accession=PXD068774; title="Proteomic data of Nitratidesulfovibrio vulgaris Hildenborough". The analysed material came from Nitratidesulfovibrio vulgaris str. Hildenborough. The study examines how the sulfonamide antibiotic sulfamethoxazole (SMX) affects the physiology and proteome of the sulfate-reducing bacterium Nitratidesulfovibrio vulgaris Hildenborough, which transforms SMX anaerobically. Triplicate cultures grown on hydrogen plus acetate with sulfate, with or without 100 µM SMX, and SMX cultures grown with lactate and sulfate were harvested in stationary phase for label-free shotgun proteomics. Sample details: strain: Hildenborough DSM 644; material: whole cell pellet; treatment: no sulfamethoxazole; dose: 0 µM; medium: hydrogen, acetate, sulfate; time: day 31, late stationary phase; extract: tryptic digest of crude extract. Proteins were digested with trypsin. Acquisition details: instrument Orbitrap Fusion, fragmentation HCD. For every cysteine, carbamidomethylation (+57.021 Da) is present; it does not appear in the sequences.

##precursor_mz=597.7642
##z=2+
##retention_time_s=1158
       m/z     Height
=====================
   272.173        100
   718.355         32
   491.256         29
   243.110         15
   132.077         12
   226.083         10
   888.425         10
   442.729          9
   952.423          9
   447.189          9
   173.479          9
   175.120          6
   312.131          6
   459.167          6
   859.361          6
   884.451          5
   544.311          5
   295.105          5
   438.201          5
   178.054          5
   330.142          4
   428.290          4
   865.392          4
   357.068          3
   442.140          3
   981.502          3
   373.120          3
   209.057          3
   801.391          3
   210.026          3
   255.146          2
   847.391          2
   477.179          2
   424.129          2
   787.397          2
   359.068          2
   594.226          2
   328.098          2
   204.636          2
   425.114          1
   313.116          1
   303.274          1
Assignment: NQSM(+15.99)PAYDPR
Probability: 0.99
Mods: oxidation on M4; Chemical formula: C49H75N15O18S; Monoisotopic mass: 1193.5135 Da; Bonds covered: 5 of 9; Species: Nitratidesulfovibrio vulgaris; Observed mass: 1193.514 Da
Peaks accounted for:
175.120 y1
272.173 y2
718.355 y6
865.392 y7
952.423 y8
243.110 b2
330.142 b3
477.179 b4
255.146 y2-NH3
801.391 y7-CH4SO
888.425 y8-CH4SO
226.083 b2-NH3
312.131 b3-H2O
313.116 b3-NH3
459.167 b4-H2O
859.361 b8-CH4SO
447.189 int. PAYD